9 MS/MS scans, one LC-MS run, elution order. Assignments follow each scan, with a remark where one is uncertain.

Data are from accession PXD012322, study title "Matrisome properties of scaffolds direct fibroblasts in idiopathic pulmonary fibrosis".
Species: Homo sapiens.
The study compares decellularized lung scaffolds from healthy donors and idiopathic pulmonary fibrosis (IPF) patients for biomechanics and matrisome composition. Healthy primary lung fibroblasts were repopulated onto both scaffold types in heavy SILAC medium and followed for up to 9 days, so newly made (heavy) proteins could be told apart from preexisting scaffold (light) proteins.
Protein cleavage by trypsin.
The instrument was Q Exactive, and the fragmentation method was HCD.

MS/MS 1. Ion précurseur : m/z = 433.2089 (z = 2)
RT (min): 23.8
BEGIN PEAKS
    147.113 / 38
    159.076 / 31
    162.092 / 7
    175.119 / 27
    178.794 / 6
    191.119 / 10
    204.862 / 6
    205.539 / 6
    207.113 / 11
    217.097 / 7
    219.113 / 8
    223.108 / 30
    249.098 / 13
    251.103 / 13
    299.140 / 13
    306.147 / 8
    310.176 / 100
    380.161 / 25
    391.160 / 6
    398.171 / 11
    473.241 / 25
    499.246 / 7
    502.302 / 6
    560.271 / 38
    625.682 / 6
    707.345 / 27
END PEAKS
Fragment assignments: 147.113 is y1 +K, 310.176 is y2 +Y, 473.241 is y3 +Y, 560.271 is y4 +S, 707.345 is y5 +F, 159.076 is b2 +SA, 306.147 is b3 +F, 191.119 is int AF-28, 219.113 is int AF, 223.108 is int SY-28, 251.103 is int SY, 380.161 is int FSY-18, 398.171 is int FSY
Best hit: SAFSYYK 0.99
Modifications: none
Error: +1.7 ppm
Bond coverage: 5 of 6
Residues the ladder does not order: S1-A2

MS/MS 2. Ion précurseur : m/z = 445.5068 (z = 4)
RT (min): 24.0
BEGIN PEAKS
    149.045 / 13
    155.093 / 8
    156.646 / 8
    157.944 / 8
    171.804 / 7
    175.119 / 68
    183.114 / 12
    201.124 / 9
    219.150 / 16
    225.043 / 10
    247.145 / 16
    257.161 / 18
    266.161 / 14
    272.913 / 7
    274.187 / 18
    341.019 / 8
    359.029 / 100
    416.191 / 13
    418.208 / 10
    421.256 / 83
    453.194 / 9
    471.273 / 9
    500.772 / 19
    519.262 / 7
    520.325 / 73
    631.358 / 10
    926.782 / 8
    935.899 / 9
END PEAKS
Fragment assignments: 175.119 is y1 +R, 274.187 is y2 +V, 421.256 is y3 +F, 520.325 is y4 +V, 266.161 is b2 +HK, 257.161 is y2-17, 631.358 is y5-17, 500.772 is b10-18^2, 183.114 is int VT-18, 201.124 is int VT, 219.150 is int VF-28, 247.145 is int VF
Best hit: HKVTGLHSGTLQVFVR 0.90
Modifications: none
Error: +1.7 ppm
Bond coverage: 5 of 15
Residues the ladder does not order: H1-K2, V3-Q12

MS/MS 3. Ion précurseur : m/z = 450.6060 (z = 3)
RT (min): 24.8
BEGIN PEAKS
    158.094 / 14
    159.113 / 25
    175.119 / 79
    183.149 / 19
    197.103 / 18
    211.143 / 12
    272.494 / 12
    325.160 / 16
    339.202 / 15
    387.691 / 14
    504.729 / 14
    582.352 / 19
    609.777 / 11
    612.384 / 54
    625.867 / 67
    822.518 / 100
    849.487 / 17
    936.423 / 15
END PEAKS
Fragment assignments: 175.119 is y1 +R, 612.384 is y5, 822.518 is y7 +PL, 582.352 is y11^2, 625.867 is y12^2 +S, 158.094 is y1-17, 159.113 is a2, 183.149 is int PL-28, 211.143 is int PL, 339.202 is int PLQ
Best hit: VSGAGRPLPLQVR 0.90
Modifications: none
Error: +1.7 ppm
Bond coverage: 5 of 12
Residues the ladder does not order: G3-R6, P7-L8, P9-V12

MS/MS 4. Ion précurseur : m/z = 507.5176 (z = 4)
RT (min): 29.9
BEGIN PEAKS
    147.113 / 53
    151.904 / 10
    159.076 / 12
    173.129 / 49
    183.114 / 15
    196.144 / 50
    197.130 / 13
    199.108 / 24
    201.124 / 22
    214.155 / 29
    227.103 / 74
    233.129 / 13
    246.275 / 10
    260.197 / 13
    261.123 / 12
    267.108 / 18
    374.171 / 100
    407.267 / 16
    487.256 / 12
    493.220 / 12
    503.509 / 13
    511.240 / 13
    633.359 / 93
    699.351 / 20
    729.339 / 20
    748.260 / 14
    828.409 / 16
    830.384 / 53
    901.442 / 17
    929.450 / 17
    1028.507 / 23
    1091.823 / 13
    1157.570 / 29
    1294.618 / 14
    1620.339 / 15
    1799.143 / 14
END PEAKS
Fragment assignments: no assignments
Best hit: unknown

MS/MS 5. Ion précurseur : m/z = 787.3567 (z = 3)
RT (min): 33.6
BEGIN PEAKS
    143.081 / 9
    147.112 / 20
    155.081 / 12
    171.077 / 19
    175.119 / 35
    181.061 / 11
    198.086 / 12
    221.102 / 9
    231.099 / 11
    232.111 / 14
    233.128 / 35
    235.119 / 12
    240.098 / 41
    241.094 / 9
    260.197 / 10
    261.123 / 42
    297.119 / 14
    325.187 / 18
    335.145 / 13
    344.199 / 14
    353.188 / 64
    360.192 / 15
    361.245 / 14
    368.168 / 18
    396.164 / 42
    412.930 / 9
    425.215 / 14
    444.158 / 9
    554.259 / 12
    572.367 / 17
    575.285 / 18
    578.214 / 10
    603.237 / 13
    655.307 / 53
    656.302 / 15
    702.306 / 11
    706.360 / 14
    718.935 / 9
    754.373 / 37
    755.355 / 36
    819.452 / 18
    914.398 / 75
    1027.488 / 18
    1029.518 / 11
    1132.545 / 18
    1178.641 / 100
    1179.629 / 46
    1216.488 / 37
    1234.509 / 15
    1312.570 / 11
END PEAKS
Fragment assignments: 175.119 is y1 +R, 425.215 is y3 +YS, 554.259 is y4 +E, 655.307 is y5 +T, 754.373 is y6 +V, 914.398 is y7 +C(+57.02), 1027.488 is y8 +L, 1234.509 is b11, 297.119 is b3-18, 444.158 is b4-18, 1216.488 is b11-18
Best hit: EANM(+15.99)AVTRDDDVLC(+57.02)VTEYSR 0.90
Modifications: oxidation on M4 and carbamidomethylation on C14
Error: +2.6 ppm
Bond coverage: 8 of 19
Residues the ladder does not order: E1-D11, Y18-S19

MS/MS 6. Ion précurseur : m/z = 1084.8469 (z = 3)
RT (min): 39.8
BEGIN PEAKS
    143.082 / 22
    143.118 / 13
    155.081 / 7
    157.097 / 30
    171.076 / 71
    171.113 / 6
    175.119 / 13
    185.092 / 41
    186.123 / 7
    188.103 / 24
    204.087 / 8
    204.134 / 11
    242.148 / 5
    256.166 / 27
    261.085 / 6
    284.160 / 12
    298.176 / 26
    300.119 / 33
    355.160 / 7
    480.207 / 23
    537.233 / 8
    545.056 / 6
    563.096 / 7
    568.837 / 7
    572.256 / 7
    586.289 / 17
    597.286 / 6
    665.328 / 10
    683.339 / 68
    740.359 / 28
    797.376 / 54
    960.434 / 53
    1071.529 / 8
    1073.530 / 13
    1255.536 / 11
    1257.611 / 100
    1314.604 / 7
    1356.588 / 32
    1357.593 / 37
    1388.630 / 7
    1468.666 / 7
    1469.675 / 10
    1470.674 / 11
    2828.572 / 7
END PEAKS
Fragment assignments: no assignments
Best hit: not identified

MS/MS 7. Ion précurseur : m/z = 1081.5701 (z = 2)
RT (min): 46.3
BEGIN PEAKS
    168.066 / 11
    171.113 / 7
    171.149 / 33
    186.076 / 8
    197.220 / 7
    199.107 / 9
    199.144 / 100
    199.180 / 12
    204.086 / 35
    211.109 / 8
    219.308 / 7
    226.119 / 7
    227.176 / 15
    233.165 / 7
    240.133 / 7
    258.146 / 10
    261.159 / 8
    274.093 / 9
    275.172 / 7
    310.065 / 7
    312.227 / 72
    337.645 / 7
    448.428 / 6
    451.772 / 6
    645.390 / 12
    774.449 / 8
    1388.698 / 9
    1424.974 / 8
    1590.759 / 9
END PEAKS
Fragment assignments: 275.172 is y2 +QK, 645.390 is y5 +KLE, 1590.759 is y14, 199.144 is b2 +VV, 312.227 is b3 +L, 774.449 is b7, 1388.698 is b13, 258.146 is y2-17, 171.149 is a2, 171.113 is int GL, 199.180 is int LL-28, 227.176 is int LL, 233.165 is int LF-28, 261.159 is int LF
Best hit: VVLLFSDGLDDDVEKLEQK 0.90
Modifications: none
Error: +4.7 ppm
Bond coverage: 7 of 18
Residues the ladder does not order: L4-F5, S6-D7, G8-V13, K15-E17, Q18-K19

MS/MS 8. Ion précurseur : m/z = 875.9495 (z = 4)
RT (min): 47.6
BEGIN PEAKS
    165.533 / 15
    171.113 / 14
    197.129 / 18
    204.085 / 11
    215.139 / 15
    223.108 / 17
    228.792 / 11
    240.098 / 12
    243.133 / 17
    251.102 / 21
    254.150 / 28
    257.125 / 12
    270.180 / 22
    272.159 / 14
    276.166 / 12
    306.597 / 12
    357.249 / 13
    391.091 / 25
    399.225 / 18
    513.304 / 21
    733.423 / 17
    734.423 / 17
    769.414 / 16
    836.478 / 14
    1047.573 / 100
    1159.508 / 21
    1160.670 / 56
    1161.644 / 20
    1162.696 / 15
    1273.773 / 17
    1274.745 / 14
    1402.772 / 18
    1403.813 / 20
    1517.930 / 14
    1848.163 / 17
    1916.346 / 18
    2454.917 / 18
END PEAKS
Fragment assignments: 733.423 is y6, 1047.573 is y9 +GEK, 1160.670 is y10 +I, 1402.772 is y12 +EL, 836.478 is y15^2 +GVI, 215.139 is b2 +LT, 272.159 is b3 +G, 513.304 is b5 +LQ, 769.414 is b7 +QQ, 1159.508 is b10 +C(+57.02)DD, 197.129 is b2-18, 254.150 is b3-18, 171.113 is int GL, 223.108 is int SY-28, 243.133 is int IE, 251.102 is int SY, 257.125 is int QQ, 270.180 is int LGV, 391.091 is int C(+57.02)DD, 399.225 is int GVIE
Best hit: LTGLQQQC(+57.02)DDYGSSYLGVIELIGEKETSLRK 0.90
Modifications: carbamidomethylation on C8
Error: +5.3 ppm
Bond coverage: 10 of 30
Residues the ladder does not order: L1-T2, L4-Q5, C8-D10, Y11-L16, G17-I19, E20-L21, G23-K25, E26-K31

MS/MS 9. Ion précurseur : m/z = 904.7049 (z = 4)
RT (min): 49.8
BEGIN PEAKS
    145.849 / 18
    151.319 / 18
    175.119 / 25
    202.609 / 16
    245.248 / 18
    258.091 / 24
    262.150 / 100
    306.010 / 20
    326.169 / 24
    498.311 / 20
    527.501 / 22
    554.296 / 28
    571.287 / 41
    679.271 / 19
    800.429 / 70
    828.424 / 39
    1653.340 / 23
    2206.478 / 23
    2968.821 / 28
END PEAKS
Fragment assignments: 175.119 is y1 +R, 262.150 is y2 +S, 571.287 is y5 +PPD, 828.424 is y8 +GSL, 554.296 is b7, 800.429 is b9 +VF, 258.091 is int PC(+57.02)
Best hit: VPAGSAAVFPC(+57.02)IASGYPTPDISWSKLDGSLPPDSR 0.60